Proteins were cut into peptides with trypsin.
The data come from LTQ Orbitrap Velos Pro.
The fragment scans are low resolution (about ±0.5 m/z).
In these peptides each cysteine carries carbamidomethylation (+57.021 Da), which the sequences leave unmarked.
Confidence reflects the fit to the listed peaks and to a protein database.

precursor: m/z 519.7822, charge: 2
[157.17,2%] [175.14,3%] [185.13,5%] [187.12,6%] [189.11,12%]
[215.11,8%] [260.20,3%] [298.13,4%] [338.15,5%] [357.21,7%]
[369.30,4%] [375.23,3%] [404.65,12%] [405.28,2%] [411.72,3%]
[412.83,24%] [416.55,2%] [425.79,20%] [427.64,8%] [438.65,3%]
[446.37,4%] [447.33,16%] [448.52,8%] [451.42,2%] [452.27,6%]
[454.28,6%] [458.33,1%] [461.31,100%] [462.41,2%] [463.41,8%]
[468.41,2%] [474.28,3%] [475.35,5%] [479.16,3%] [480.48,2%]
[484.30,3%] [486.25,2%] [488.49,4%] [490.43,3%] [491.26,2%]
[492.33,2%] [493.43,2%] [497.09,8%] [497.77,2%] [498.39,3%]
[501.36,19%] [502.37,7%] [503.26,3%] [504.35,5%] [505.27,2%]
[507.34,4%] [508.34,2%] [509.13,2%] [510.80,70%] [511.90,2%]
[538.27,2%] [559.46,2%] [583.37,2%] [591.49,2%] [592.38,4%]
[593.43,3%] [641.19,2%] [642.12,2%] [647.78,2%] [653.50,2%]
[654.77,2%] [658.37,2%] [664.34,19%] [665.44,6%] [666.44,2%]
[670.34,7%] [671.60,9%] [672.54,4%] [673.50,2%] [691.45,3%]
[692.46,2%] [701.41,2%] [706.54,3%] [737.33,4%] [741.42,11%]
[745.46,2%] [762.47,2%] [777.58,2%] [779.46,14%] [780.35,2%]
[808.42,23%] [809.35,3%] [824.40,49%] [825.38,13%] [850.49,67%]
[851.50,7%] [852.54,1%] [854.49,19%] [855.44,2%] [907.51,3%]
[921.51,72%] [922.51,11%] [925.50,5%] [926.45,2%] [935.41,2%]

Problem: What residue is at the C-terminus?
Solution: Valine, written V.

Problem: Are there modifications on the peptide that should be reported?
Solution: Modifications to report: none.

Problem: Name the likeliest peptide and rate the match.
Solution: AILASHDAAAV - confident, 98%

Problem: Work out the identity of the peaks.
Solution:
- 189.11: y_2
- 260.20: y_3
- 670.34: y_7
- 741.42: y_8
- 854.49: y_9
- 427.64: y_9(2+)
- 185.13: b_2
- 369.30: b_4
- 593.43: b_6
- 779.46: b_8
- 850.49: b_9
- 425.79: b_9(2+)
- 921.51: b_10
- 461.31: b_10(2+)
- 157.17: a_2
- 510.80: p-H2O(2+)
- 780.35: b_8 iso1
- 851.50: b_9 iso1
- 855.44: y_9 iso1
- 922.51: b_10 iso1

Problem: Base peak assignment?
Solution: m/z 461.31 is b_10(2+): the first 10 residues (AILASHDAAA), charge 2+.

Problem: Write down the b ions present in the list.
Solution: b2, b4, b6, b8, b9 and b10.